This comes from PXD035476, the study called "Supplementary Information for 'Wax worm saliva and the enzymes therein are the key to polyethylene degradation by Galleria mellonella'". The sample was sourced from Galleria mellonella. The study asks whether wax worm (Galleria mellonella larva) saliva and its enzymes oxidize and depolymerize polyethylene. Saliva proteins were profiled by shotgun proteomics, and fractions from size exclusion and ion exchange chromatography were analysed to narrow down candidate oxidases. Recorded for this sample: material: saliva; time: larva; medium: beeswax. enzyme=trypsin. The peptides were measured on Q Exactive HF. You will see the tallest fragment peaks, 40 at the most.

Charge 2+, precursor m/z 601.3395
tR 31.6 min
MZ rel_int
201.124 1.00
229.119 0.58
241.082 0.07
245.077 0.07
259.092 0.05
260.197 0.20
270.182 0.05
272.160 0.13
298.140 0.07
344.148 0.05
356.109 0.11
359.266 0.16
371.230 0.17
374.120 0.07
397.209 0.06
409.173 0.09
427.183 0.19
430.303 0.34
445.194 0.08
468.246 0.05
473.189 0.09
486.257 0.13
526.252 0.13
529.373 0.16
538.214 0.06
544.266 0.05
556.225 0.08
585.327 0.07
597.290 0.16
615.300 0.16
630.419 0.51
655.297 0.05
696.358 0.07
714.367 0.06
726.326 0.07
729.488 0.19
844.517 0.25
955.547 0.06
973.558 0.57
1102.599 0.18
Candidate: VEEDVTVAVLK 0.99
Modified residues: none
Molecular formula: C53H92N12O19
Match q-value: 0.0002
Source protein: Apolipophorin isoform X1 (LOC113521068, A0A6J1X726)
Neutral mass: 1200.664 Da
Residues whose order the peaks leave open: L10-K11
Fragment ions: 201.124 a2, 229.119 b2, 973.558 y9, 630.419 y6, 430.303 y4, 844.517 y8, 260.197 y2, 729.488 y7, 1102.599 y10, 371.230 int. VTVA, 529.373 y5, 359.266 y3, 272.160 int. TVA, 356.109 int. EED-H2O, 473.189 b4, 445.194 a4, 374.120 int. EED, 241.082 int. EE-H2O, 245.077 int. ED, 955.547 y9-H2O, 259.092 int. EE, 655.297 b6-H2O, 344.148 int. EDV, 270.182 int. VAV